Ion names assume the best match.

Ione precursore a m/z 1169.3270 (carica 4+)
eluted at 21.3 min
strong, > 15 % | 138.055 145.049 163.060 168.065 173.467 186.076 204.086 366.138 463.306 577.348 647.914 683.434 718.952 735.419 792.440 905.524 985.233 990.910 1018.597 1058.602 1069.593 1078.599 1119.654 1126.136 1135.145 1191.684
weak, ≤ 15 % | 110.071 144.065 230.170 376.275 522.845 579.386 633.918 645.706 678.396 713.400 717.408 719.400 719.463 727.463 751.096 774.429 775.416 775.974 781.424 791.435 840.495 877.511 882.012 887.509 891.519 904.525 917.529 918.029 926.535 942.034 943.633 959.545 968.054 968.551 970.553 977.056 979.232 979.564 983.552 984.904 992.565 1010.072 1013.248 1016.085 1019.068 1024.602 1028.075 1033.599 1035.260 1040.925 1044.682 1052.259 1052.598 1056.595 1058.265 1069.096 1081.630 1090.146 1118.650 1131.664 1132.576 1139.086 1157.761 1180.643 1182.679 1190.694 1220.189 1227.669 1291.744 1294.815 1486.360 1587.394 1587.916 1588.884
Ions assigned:
| m/z | ion |
|---|---|
| 376.275 | y1 |
| 463.306 | y2 |
| 577.348 | y3 |
| 678.396 | y4 |
| 735.419 | y5 |
| 792.440 | y6 |
| 905.524 | y7 |
| 1018.597 | y8 |
| 1119.654 | y9 |
| 1190.694 | y10 |
| 1291.744 | y11 |
| 943.633 | b5 |
| 1044.682 | b6 |
| 522.845 | b6++ |
| 1157.761 | b7 |
| 579.386 | b7++ |
| 1294.815 | b8 |
| 647.914 | b8++ |
| 683.434 | b9++ |
| 718.952 | b10++ |
| 775.974 | b11++ |
| 840.495 | b12++ |
| 926.535 | b14++ |
| 977.056 | b15++ |
| 1033.599 | b16++ |
| 1090.146 | b17++ |
| 1118.650 | b18++ |
| 717.408 | y5-H2O |
| 774.429 | y6-H2O |
| 775.416 | y6-NH3 |
| 887.509 | y7-H2O |
| 882.012 | b13-H2O++ |
| 917.529 | b14-H2O++ |
| 918.029 | b14-NH3++ |
| 968.054 | b15-H2O++ |
| 968.551 | b15-NH3++ |
| 1024.602 | b16-H2O++ |
| 1081.630 | b17-NH3++ |
| 138.055 | HexNAc fragment |
| 144.065 | HexNAc fragment |
| 168.065 | HexNAc-2H2O |
| 186.076 | HexNAc-H2O |
| 204.086 | HexNAc |
| 366.138 | HexHexNAc |
| 990.910 | Y0+++ |
| 1058.602 | Y1+++ |
| 1587.394 | Y1++ |
| 110.071 | H immonium |
| 230.170 | whole tag |
Match: [TMT6plex]-K[TMT6plex]LSGVTIHAAN[Glycan:HexNAc2Hex8]ETATILGGTNSK[TMT6plex] isolated at M+1
ID confidence: very likely, 90%
Also possible: none
Modifications: a TMT 6/10/11-plex tag on the N-terminus, a TMT 6/10/11-plex tag on K1, an N-glycan of composition HexNAc2Hex8 on N11 and a TMT 6/10/11-plex tag on K23; Calculated monoisotopic mass: 4672.2932 Da; Bonds covered: 18 of 22; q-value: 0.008; From protein: Putative FAD binding protein (CTHT_0046740, G0S9Q6); Neutral mass: 4673.279 Da (M+1 peak); Residues whose order the peaks leave open: K1-V5

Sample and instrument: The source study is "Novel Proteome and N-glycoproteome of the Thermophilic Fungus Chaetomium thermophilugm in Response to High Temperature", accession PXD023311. Organism: Thermochaetoides thermophila. Sample conditions: strain: CGMCC 3.17990; material: mycelium; medium: CCM medium; time: 3 days growth; temperature: 30, 50 and 55 °C mixed in one TMT set; fraction: 3. Protein cleavage by trypsin. Instrument: Q Exactive Plus (fragmentation by HCD).